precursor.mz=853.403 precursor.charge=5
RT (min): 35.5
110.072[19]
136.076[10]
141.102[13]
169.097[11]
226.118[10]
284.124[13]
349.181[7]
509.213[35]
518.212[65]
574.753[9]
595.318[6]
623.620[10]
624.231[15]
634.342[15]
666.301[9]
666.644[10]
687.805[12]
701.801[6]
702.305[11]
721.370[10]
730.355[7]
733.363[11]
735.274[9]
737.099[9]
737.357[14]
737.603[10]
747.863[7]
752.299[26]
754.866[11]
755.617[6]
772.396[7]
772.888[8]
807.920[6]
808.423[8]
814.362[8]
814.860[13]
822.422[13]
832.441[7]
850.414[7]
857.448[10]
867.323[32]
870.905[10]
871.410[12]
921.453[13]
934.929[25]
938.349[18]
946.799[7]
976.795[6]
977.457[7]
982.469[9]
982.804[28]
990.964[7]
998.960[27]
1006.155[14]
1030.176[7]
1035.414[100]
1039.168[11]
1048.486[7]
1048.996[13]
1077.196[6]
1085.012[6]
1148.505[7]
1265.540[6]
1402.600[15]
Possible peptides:
#1 YN(+0.98)SC(+57.02)RPNMALGHPQLQQVTSPSRPSHAVIPADQDC(+57.02)SSR (prob. 55%)
#2 YNSC(+57.02)RPN(+0.98)MALGHPQLQQVTSPSRPSHAVIPADQDC(+57.02)SSR (prob. 25%)
The doubt is over which residue is modified.
Annotation (top candidate): y3 at 349.18 | y4 at 509.21 | y6 at 752.30 | y7 at 867.32 | y9 at 1035.41 | y9++ at 518.21 | y10 at 1148.51 | y10++ at 574.75 | b11 at 1265.54 | b12 at 1402.60 | b12++ at 701.80 | b14++ at 814.36 | b15++ at 870.91 | b16++ at 934.93 | b16+++ at 623.62 | b17++ at 998.96 | b17+++ at 666.30 | b18++ at 1048.49 | b26+++ at 982.47 | b27+++ at 1006.16 | b28+++ at 1039.17 | y6-NH3 at 735.27 | internal-PA-CO at 141.10 | internal-PA at 169.10 | internal-PQ at 226.12 | internal-PAD at 284.12 | internal-PQLQQ at 595.32 | Imm-H at 110.07 | Imm-Y at 136.08 | b14++ iso1 at 814.86 | b15++ iso1 at 871.41 | b26+++ iso1 at 982.80 | b18++ iso1 at 1049.00

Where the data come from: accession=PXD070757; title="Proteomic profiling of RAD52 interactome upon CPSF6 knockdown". Sample origin: Homo sapiens. Sample details: strain: HEK293T; material: cells; genotype: control shRNA; treatment: RAD52-FLAG bait; extract: anti-FLAG immunoprecipitation. The digestion used trypsin. Fragmentation by HCD; spectra measured on Q Exactive.